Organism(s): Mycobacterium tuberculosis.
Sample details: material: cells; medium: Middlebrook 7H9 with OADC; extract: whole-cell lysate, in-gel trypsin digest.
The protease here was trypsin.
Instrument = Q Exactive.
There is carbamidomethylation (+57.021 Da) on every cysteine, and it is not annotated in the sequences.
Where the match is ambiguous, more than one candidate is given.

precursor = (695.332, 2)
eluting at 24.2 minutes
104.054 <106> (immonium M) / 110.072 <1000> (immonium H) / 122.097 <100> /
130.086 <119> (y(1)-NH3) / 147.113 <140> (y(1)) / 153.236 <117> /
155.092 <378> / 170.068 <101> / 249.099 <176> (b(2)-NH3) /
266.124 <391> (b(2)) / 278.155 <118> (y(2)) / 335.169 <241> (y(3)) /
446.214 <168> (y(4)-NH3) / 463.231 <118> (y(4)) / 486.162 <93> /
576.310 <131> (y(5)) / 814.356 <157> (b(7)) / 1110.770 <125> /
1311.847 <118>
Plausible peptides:
1. HQQDYAALQGMK	0.99
Theoretical neutral mass: 1388.6507 Da | Matched intensity: 74% | Backbone bonds with an ion: 6 of 11 | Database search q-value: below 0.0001 | Source protein: Aspartate aminotransferase (Rv3722c, O69689)